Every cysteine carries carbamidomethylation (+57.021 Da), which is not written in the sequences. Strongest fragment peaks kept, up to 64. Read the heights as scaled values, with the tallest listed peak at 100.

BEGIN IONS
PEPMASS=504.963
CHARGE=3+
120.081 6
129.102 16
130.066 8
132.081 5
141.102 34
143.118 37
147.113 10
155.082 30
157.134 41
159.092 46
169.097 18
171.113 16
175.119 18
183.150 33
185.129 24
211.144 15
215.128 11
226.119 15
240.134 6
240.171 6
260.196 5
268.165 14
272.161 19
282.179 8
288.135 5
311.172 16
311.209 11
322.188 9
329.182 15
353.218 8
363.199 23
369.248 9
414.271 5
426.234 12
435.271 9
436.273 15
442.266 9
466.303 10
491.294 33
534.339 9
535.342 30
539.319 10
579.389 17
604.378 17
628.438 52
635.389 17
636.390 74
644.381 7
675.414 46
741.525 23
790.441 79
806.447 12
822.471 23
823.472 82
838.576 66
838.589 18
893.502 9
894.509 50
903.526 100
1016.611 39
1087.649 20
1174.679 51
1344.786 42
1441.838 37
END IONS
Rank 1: APGLSAIIDALKTSR
Reliability: 0.99
Mods: none; Molecular formula: C66H117N19O21; Explained intensity: 42%; Cleavages seen: 13 of 14; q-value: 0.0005; Measured neutral mass: 1511.867 Da; Peptide ends: one end was not made by the enzyme
Marked peaks: 903.526 is y8 | 790.441 is y7 | 1174.679 is y11 | 675.414 is y6 | 1344.786 is y13 | 1016.611 is y9 | 1441.838 is y14 | 141.102 is a2 | 491.294 is y4 | 363.199 is y3 | 1087.649 is y10 | 272.161 is int. LSA | 169.097 is b2 | 175.119 is y1 | 604.378 is y5 | 226.119 is b3 | 329.182 is int. GLSA | 268.165 is int. PGL | 426.234 is b5 | 539.319 is int. PGLSAI | 644.381 is y12 2+ | 414.271 is int. ALKT

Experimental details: Species listed for the study: Chlamydomonas reinhardtii and Saccharomyces cerevisiae. Yeast grown in full glucose medium, glass-bead lysis, GFP-Trap pull-down, on-bead trypsin digest, C18 stage tips; 30 cm C18 column, 90 min gradient, Q Exactive HF, data-dependent top15 HCD. Sample conditions: material: cell lysate; medium: full medium with 2% glucose; extract: GFP-Trap co-immunoprecipitation, on-bead tryptic digest. The protease here was trypsin. The data come from Q Exactive HF. Fragment peaks have been charge-reduced to 1+ wherever their charge could be determined.